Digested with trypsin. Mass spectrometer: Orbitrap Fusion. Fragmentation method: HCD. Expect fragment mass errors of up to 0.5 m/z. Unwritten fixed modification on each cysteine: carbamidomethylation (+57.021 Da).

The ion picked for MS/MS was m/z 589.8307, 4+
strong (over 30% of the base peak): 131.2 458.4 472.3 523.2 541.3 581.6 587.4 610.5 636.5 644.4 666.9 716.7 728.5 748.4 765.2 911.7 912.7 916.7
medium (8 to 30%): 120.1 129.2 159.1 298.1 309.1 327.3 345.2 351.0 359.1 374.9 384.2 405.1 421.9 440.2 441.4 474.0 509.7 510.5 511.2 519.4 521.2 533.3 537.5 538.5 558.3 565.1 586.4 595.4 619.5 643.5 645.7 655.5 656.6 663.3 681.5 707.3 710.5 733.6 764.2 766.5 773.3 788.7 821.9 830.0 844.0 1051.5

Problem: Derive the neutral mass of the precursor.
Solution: Result 2355.294 Da; calc: (m/z − 1.00728) × 4.

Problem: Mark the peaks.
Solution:
359.1  y(3) +ALR
472.3  y(4) +L
587.4  y(5) +D
644.4  y(6) +G
610.5  y(12)++
716.7  y(14)++ +VI
773.3  y(15)++ +L
830.0  y(16)++ +L
159.1  b(2) +SA
327.3  b(4) +PA
309.1  b(4)-H2O
131.2  a(2)

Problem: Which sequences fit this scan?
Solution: SAPAEAATLLVIGHNPGLGDLALR
Confidence: 99%

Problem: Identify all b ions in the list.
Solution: b2 and b4.

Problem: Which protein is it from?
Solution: Phosphoglycerate mutase (TK0001_0671, A0A2N9AIZ5), residues 95 to 118.